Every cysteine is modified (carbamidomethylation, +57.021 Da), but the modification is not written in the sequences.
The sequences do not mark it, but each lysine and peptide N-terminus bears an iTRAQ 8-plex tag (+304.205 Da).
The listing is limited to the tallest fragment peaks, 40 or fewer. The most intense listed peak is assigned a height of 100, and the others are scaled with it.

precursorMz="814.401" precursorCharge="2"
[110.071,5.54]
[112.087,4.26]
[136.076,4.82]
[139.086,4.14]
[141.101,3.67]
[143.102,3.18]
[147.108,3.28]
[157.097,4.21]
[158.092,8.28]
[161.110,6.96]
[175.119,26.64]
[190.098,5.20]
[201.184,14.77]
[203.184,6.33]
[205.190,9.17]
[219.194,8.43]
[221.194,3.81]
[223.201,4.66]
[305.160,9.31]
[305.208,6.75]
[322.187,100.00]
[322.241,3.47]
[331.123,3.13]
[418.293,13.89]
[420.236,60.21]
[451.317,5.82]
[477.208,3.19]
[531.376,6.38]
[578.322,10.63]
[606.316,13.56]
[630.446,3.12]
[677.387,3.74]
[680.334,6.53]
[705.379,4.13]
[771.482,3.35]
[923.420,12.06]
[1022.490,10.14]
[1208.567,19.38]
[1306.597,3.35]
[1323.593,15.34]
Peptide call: DWVGGESVGDFR
Conf.: 99%
Alternative assignments: none
Modifications: only the fixed ones
Calculated mass: 1626.7945 Da
Backbone bonds with an ion: 6 of 11
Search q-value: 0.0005
Protein: Protein fucoxanthin chlorophyll a/c protein (PTTT1_LOCUS16897, A0A8J9S4P9)
Protein's organism: Phaeodactylum tricornutum
Measured neutral mass: 1626.787 Da
Order not shown by the fragments: G4-E6, S7-D10
Fragment assignments:
[110.071,5.54] = n/a
[112.087,4.26] = immonium R-NH3
[136.076,4.82] = n/a
[139.086,4.14] = n/a
[141.101,3.67] = n/a
[143.102,3.18] = n/a
[147.108,3.28] = n/a
[157.097,4.21] = int VG
[158.092,8.28] = y1-NH3
[161.110,6.96] = n/a
[175.119,26.64] = y1
[190.098,5.20] = n/a
[201.184,14.77] = n/a
[203.184,6.33] = n/a
[205.190,9.17] = n/a
[219.194,8.43] = n/a
[221.194,3.81] = n/a
[223.201,4.66] = n/a
[305.160,9.31] = y2-NH3
[305.208,6.75] = n/a
[322.187,100.00] = y2
[322.241,3.47] = n/a
[331.123,3.13] = int GGES
[418.293,13.89] = n/a
[420.236,60.21] = b1
[451.317,5.82] = n/a
[477.208,3.19] = y4-NH3
[531.376,6.38] = n/a
[578.322,10.63] = a2
[606.316,13.56] = b2
[630.446,3.12] = n/a
[677.387,3.74] = a3
[680.334,6.53] = y6
[705.379,4.13] = b3
[771.482,3.35] = n/a
[923.420,12.06] = y9
[1022.490,10.14] = y10
[1208.567,19.38] = y11
[1306.597,3.35] = n/a
[1323.593,15.34] = n/a

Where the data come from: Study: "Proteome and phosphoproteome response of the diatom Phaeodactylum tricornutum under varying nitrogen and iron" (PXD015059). Sample origin: Phaeodactylum tricornutum. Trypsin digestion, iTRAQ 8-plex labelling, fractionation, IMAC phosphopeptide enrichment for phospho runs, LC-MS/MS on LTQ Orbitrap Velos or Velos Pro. Recorded for this sample: material: cells. Proteolysis was carried out with trypsin. Acquisition instrument: LTQ Orbitrap Velos.